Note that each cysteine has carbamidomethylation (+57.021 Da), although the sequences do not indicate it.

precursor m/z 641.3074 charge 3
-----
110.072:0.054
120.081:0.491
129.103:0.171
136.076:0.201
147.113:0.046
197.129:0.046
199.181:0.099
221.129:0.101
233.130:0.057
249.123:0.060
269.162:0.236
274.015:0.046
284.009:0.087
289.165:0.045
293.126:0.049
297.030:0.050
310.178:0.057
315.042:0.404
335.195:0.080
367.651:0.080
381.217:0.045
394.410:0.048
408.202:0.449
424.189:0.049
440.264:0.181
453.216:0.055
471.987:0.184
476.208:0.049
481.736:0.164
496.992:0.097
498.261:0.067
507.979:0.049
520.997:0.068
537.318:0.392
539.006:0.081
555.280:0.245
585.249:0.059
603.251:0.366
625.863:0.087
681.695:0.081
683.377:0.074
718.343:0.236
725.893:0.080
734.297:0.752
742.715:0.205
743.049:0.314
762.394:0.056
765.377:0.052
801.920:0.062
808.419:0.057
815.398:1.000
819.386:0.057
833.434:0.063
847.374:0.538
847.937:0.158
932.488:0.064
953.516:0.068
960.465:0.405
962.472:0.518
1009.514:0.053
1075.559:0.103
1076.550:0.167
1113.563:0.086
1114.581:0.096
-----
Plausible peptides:
1. HSYSQMLLFPYGYTSK (99%)
Mods: none; Monoisotopic mass: 1920.9080 Da; Precursor error: -4.0 ppm; Share of listed intensity explained: 59%; Backbone bonds with an ion: 10 of 15; Protein: Mast cell carboxypeptidase A (CPA3, P15088); Taxon: Homo sapiens; Neutral mass: 1920.900 Da
Interpreted peaks: 110.072 = immonium H | 120.081 = immonium F | 129.103 = y1-H2O | 136.076 = immonium Y | 147.113 = y1 | 293.126 = b5-H2O 2+ | 335.195 = y3 | 367.651 = b6 2+ | 408.202 = y7 2+ | 424.189 = b7 2+ | 481.736 = y8 2+ | 498.261 = y4 | 555.280 = y5 | 585.249 = b5-H2O | 603.251 = b5 | 718.343 = y6 | 734.297 = b6 | 815.398 = y7 | 819.386 = a7 | 847.374 = b7 | 960.465 = b8 | 962.472 = y8 | 1075.559 = y9

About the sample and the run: Derived from Homo sapiens. Dissociation method: HCD.